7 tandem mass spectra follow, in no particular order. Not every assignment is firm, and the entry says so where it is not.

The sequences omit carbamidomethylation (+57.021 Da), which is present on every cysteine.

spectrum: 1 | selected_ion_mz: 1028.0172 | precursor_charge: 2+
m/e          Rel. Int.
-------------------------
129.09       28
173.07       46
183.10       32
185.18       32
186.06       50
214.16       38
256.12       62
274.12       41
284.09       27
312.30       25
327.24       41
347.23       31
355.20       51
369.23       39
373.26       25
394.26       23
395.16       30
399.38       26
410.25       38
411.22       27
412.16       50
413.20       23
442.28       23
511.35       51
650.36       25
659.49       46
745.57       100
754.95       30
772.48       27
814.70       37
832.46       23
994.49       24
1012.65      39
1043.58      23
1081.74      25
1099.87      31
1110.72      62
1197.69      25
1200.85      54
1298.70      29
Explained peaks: nothing assigned
Likeliest peptide: unidentified

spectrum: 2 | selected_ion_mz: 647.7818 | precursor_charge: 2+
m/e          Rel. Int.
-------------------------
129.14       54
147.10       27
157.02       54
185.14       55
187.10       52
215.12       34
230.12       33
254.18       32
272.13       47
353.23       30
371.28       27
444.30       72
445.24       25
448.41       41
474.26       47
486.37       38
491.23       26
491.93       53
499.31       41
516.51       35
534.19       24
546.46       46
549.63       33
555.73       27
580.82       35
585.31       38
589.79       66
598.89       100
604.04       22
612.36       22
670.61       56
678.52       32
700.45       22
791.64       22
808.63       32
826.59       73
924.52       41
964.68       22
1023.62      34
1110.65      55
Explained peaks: 598.89 prec-98(2+), 826.59 y8-98, 444.30 y4, 670.61 y6, 1110.65 y10, 185.14 b2, 129.14 y1-18, 272.13 b3, 924.52 y8, 1023.62 y9, 254.18 b3-18, 353.23 b4-18, 371.28 b4, 147.10 y1, 555.73 y10(2+) or y11-98(2+), 445.24 y4 iso1
Likeliest peptide: SPSVSS(+79.97)PEPAEK
Estimated confidence: 0.90
Lower-ranked matches: SPSVS(+79.97)SPEPAEK (0.10)
Same sequence; the site is what is uncertain.
Protein's organism: Homo sapiens

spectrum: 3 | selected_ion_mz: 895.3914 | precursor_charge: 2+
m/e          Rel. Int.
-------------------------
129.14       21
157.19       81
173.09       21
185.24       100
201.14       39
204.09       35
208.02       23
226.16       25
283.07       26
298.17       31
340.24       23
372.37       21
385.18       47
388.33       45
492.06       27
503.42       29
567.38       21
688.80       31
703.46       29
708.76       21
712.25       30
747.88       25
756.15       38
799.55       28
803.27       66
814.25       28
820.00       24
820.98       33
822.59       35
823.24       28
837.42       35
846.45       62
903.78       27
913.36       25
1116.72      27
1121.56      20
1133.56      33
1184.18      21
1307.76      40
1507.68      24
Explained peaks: 185.24 b2, 157.19 a2, 803.27 y14(2+), 846.45 prec-98(2+), 385.18 b4, 388.33 y3, 1307.76 y12-98, 822.59 b15(2+), 1133.56 y10-98, 298.17 b3, 703.46 y12(2+), 503.42 y4, 1116.72 y9, 1507.68 y14-98, 567.38 y10-98(2+), 129.14 y1-18
Likeliest peptide: AIISSSDDSS(+79.97)DEDKLK
Estimated confidence: 0.65
Lower-ranked matches: AIISSSDDS(+79.97)SDEDKLK (0.30)
Same sequence; the site is what is uncertain.
Protein's organism: Homo sapiens

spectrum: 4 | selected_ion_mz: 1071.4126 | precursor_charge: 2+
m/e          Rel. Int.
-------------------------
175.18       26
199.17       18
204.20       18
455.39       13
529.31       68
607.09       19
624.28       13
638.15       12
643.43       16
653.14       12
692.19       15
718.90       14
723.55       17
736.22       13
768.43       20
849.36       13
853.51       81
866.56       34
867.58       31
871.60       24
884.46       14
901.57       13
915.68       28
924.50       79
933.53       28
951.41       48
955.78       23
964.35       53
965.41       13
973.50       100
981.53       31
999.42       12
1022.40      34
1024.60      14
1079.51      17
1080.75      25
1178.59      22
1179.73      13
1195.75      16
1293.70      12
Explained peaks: 853.51 y8-98, 529.31 y4, 964.35 b8, 951.41 y8, 1022.40 prec-98(2+), 981.53 y9-98, 175.18 y1, 1080.75 y10-98, 1178.59 y10, 768.43 y13(2+), 607.09 b5, 1079.51 y9, 1195.75 y11-98, 736.22 b6, 1179.73 y10 iso1, 849.36 b7, 638.15 b6-98, 999.42 y16(2+), 1293.70 y11
Likeliest peptide: SGS(+79.97)S(+79.97)QELDVKPSAS(+79.97)PQER
Estimated confidence: 0.45
Lower-ranked matches: S(+79.97)GS(+79.97)SQELDVKPSAS(+79.97)PQER (0.25); S(+79.97)GSS(+79.97)QELDVKPSAS(+79.97)PQER (0.15); SGS(+79.97)S(+79.97)QELDVKPS(+79.97)ASPQER (0.05)
Same sequence; the site is what is uncertain.
Protein's organism: Homo sapiens

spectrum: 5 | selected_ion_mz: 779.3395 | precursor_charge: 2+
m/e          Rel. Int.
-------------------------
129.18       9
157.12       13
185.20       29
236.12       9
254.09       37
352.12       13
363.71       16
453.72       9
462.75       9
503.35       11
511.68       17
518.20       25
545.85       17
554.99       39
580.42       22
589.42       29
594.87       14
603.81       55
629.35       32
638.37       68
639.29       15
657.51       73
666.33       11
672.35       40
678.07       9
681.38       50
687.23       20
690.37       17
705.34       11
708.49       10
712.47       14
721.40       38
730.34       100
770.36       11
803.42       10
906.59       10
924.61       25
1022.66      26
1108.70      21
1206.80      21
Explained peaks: 730.34 prec-98(2+), 657.51 y6, 638.37 y12-98(2+), 603.81 y11(2+), 554.99 y11-98(2+), 254.09 b3-98, 185.20 b2, 1022.66 y9, 518.20 b5-18, 924.61 y9-98, 1108.70 y11-98, 1206.80 y11, 687.23 y13-98(2+) or y12(2+), 352.12 b3, 157.12 a2, 503.35 y4, 770.36 prec-18(2+), 803.42 b8-98, 129.18 y1-18
Likeliest peptide: SPS(+79.97)PSPTS(+79.97)PGSLRK
Estimated confidence: 0.95
Lower-ranked matches: n/a
Protein's organism: Homo sapiens

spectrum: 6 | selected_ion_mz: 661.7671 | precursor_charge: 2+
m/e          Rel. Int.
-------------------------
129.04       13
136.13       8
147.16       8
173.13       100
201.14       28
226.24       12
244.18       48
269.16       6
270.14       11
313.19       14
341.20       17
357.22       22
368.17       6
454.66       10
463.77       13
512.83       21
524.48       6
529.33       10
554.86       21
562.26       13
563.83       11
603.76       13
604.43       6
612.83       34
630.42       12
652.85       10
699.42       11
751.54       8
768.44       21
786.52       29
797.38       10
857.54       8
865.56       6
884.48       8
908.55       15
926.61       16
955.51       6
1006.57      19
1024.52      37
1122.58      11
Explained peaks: 173.13 a2, 244.18 y2, 1024.52 y10-98, 612.83 prec-98(2+), 786.52 y8-98, 201.14 b2, 357.22 y3, 512.83 y10-98(2+), 341.20 b4-98, 129.04 y1-18, 630.42 y6, 226.24 y2-18, 270.14 b3-98, 699.42 y7-98, 1122.58 y10, 797.38 y7, 529.33 y5, 652.85 prec-18(2+), 884.48 y8, 147.16 y1, 857.54 y9-98, 955.51 y9, 368.17 b3
Likeliest peptide: TVS(+79.97)ASS(+79.97)TGDLPK
Estimated confidence: 0.80
Lower-ranked matches: TVS(+79.97)AS(+79.97)STGDLPK (0.15); TVS(+79.97)ASST(+79.97)GDLPK (0.05)
Same sequence; the site is what is uncertain.
Protein's organism: Homo sapiens

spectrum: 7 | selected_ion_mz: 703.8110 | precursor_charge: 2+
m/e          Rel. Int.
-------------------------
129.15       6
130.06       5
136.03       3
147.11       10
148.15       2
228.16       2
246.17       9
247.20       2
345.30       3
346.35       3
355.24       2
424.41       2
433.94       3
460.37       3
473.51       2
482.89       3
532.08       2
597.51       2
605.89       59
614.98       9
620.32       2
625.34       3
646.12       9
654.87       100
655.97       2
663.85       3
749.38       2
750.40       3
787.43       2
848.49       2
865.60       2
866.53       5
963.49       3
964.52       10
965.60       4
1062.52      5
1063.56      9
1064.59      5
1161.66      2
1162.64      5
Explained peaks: nothing assigned
Likeliest peptide: none found

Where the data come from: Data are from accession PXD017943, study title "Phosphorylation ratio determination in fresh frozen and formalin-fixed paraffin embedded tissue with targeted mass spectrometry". The sample under study is from Homo sapiens. Tandem mass spectra were obtained on Orbitrap Fusion Lumos. Fragment masses are of low resolution, good to about 0.5 m/z.